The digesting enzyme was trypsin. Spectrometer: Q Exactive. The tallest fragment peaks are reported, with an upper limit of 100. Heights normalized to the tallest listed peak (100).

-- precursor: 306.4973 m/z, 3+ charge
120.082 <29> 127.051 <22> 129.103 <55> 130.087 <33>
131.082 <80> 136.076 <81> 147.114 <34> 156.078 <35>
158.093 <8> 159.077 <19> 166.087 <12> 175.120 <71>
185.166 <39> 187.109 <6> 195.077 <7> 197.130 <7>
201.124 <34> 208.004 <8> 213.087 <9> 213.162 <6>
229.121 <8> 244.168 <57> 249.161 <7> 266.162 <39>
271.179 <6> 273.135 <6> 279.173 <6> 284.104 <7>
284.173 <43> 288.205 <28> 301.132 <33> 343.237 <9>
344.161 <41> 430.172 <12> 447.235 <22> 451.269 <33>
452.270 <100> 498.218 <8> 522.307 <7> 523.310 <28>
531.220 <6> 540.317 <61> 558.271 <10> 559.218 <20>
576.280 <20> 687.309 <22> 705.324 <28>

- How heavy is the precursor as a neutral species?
  916.470 Da [(m/z − 1.00728) × 3].

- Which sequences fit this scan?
    LVEEYHK (0.99)

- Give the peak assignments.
  147.114 y1 | 284.173 y2 | 447.235 y3 | 576.280 y4 | 705.324 y5 | 213.162 b2 | 129.103 y1-18 | 130.087 y1-17 | 266.162 y2-18 | 558.271 y4-18 | 687.309 y5-18 | 344.161 y5-18^2 | 185.166 a2 | 430.172 int. EYH | 559.218 int. EEYH | 136.076 imm Y

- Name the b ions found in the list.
  b2.

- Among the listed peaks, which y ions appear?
  y1, y2, y3, y4 and y5.

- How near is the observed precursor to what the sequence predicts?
  Calc. m/z 306.4958, error +5.0 ppm.